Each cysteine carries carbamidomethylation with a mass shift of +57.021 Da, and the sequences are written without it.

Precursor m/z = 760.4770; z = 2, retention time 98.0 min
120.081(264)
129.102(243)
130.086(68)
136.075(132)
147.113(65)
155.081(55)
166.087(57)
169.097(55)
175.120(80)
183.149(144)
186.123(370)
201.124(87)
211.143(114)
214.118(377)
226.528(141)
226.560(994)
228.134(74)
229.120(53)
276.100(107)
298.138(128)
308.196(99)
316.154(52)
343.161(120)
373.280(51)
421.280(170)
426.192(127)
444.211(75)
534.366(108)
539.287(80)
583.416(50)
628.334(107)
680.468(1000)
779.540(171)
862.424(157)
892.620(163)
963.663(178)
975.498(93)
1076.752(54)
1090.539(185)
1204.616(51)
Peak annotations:
147.11: y1 +K
373.28: y3 +IL
583.42: y5 +PI
680.47: y6 +P
779.54: y7 +V
892.62: y8 +L
963.66: y9 +A
1076.75: y10 +L
214.12: b2 +NV
343.16: b3 +E
444.21: b4 +T
628.33: b6 +LA
129.10: y1-H2O
130.09: y1-NH3
426.19: b4-H2O
539.29: b5-H2O
186.12: a2
183.15: int. PI-CO
201.12: int. VE-CO
211.14: int. PI
229.12: int. VE
308.20: int. PPI
421.28: int. PPII
534.37: int. PPIIL
First choice: NVETLALVPPIILK
Assignment confidence: very high, 99%
PTMs: none
Molecular formula: C72H126N16O19
Calculated monoisotopic mass: 1518.9385 Da
Intensity explained: 61%
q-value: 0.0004
Organism: Fervidobacterium pennivorans
Observed mass: 1518.939 Da

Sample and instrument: Organism: Fervidobacterium pennivorans DSM 9078. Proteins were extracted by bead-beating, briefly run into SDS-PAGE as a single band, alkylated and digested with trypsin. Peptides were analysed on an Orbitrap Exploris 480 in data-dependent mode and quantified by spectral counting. Experimental condition: strain: DSM 9078; genome: CP003260. Protein digestion was performed with trypsin. Measured on Orbitrap Exploris 480.